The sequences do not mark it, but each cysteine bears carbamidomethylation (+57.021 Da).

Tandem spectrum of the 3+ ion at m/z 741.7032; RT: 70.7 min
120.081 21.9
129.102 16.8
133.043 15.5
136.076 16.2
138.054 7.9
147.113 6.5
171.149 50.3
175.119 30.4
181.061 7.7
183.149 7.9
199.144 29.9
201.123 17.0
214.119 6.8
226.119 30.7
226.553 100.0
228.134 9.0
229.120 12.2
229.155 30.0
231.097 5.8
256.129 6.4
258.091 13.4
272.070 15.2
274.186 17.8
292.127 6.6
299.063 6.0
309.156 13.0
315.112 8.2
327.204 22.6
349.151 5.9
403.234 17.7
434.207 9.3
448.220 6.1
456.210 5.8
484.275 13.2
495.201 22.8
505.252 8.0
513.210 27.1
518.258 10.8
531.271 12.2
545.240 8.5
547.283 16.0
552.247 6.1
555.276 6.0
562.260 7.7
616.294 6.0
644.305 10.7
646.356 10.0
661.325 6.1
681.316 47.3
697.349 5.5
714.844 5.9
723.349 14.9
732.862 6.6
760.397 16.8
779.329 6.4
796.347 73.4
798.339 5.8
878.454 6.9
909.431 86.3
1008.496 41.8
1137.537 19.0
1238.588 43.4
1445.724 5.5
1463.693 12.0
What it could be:
  VVQYGVNPQTEVIDYDEVR | 99%
PTMs: none
Elemental formula: C98H151N25O34
Theoretical neutral mass: 2222.0855 Da
Precursor error: +1.0 ppm
Explained intensity: 61%
From protein: Serine hydroxymethyltransferase (glyA, H9UAC1)
Location: 139-157
Species: Fervidobacterium pennivorans
Order not shown by the fragments: Y4-G5, P8-Q9
Assignments:
120.081 21.9 [?]
129.102 16.8 [?]
133.043 15.5 [?]
136.076 16.2 [Imm-Y]
138.054 7.9 [?]
147.113 6.5 [?]
171.149 50.3 [a2+]
175.119 30.4 [y1+]
181.061 7.7 [?]
183.149 7.9 [?]
199.144 29.9 [b2+]
201.123 17.0 [EV-CO internal]
214.119 6.8 [VN internal]
226.119 30.7 [PQ internal]
226.553 100.0 [?]
228.134 9.0 [VQ internal]
229.120 12.2 [EV internal]
229.155 30.0 [?]
231.097 5.8 [TE internal]
256.129 6.4 [?]
258.091 13.4 [?]
272.070 15.2 [?]
274.186 17.8 [y2+]
292.127 6.6 [QY internal]
299.063 6.0 [?]
309.156 13.0 [?]
315.112 8.2 [?]
327.204 22.6 [b3+]
349.151 5.9 [QYG internal]
403.234 17.7 [y3+]
434.207 9.3 [?]
448.220 6.1 [VQYG internal]
456.210 5.8 [PQTE internal]
484.275 13.2 [?]
495.201 22.8 [?]
505.252 8.0 [?]
513.210 27.1 [?]
518.258 10.8 [y4+]
531.271 12.2 [?]
545.240 8.5 [?]
547.283 16.0 [b5+]
552.247 6.1 [?]
555.276 6.0 [PQTEV internal]
562.260 7.7 [?]
616.294 6.0 [?]
644.305 10.7 [?]
646.356 10.0 [b6+]
661.325 6.1 [?]
681.316 47.3 [y5+]
697.349 5.5 [?]
714.844 5.9 [?]
723.349 14.9 [y12-H2O++]
732.862 6.6 [?]
760.397 16.8 [b7+]
779.329 6.4 [y6-NH3+]
796.347 73.4 [y6+]
798.339 5.8 [?]
878.454 6.9 [?]
909.431 86.3 [y7+]
1008.496 41.8 [y8+]
1137.537 19.0 [y9+]
1238.588 43.4 [y10+]
1445.724 5.5 [?]
1463.693 12.0 [y12+]

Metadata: The sample comes from Fervidobacterium pennivorans DSM 9078. Protease for the digest: trypsin. Source instrument: Orbitrap Exploris 480.